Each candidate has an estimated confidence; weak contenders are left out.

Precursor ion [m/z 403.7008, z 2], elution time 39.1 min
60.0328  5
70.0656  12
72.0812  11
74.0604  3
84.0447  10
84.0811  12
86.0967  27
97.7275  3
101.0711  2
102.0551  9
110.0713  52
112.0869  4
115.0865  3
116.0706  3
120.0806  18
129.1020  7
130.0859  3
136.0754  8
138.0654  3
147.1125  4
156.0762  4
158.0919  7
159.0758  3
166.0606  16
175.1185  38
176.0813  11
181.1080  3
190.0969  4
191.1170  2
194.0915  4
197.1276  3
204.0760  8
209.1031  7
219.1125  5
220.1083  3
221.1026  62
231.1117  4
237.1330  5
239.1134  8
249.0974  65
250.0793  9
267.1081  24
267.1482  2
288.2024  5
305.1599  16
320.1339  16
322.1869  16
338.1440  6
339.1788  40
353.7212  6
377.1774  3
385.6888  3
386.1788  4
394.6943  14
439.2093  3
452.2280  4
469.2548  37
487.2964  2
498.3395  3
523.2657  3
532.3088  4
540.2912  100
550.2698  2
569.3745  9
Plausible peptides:
1. EHAKQHG (70%)
Peaks accounted for:
540.2912  y5
249.0974  b2-18
110.0713  imm. H
339.1788  y6^2+
469.2548  y4
267.1081  b2
320.1339  b3-18
394.6943  parent-18^2+
84.0811  imm. K-17
84.0447  imm. E-18
102.0551  a1
239.1134  a2
209.1031  int HA
338.1440  b3
452.2280  y4-17
523.2657  y5-17
181.1080  int HA-28
101.0711  imm. Q

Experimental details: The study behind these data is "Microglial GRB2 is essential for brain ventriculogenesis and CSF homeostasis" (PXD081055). Derived from Mus musculus. Sample conditions: material: whole brain; genotype: wild type (Grb2 fl/fl control). Enzyme used for proteolysis: trypsin. Fragmentation was carried out by HCD, with Q Exactive Plus as the instrument.